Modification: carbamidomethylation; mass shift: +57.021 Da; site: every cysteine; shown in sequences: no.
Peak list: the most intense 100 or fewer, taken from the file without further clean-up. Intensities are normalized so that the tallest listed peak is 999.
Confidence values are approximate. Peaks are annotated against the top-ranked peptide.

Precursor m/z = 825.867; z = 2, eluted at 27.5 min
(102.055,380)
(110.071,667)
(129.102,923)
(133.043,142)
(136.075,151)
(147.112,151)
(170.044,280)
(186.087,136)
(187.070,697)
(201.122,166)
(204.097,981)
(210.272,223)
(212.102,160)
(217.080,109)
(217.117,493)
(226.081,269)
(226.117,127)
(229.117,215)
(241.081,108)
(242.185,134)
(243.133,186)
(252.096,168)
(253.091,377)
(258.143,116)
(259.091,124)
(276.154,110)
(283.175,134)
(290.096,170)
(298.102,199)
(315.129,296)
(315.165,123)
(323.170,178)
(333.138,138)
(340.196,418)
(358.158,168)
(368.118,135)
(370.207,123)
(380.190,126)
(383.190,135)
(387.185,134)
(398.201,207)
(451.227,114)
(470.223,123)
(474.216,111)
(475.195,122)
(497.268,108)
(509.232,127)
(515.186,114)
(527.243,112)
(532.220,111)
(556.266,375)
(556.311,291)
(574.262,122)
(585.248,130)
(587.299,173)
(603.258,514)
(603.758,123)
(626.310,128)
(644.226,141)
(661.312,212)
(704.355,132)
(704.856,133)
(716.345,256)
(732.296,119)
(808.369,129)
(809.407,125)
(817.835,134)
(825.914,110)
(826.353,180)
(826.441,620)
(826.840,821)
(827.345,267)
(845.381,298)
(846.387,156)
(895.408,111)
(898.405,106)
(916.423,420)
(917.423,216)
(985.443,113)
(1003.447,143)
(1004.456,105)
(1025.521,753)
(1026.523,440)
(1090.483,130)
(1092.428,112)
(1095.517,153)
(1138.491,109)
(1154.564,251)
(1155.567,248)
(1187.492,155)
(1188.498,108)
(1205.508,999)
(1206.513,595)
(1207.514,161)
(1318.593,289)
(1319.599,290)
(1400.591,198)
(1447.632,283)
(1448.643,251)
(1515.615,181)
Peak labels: 204.10 = y2; 333.14 = y3; 242.19 = b2; 587.30 = b5; 716.35 = b6; 845.38 = b7; 916.42 = b8; 1003.45 = b9; 1090.48 = b10; 1205.51 = b11; 603.26 = b11^2; 1318.59 = b12; 1447.63 = b13; 186.09 = y2-H2O; 187.07 = y2-NH3; 315.13 = y3-H2O; 898.41 = b8-H2O; 985.44 = b9-H2O; 1187.49 = b11-H2O; 290.10 = internal-SSD; 358.16 = internal-DLE; 474.22 = internal-KESE; 102.06 = imm(E); 603.76 = b11^2 13C; 846.39 = b7 13C; 917.42 = b8 13C; 1004.46 = b9 13C; 1188.50 = b11-H2O 13C; 1206.51 = b11 13C; 1207.51 = b11 13C2; 1319.60 = b12 13C; 1448.64 = b13 13C
Peptide: LKESEEEASSDLENA 99%
Protein match: Rootletin-like isoform X1 (LOC116290534, A0A6P8HCS5)
Protein positions: 248-262
Residues whose order the peaks leave open: L1-K2, E3-E5, N14-A15

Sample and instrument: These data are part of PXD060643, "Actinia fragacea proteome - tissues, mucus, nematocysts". The sample originates from Actinia fragacea. Experimental condition: extract: SDT buffer protein extract, trypsin digest. Proteins were digested with trypsin. The mass spectrometer used for acquisition was Q Exactive HF.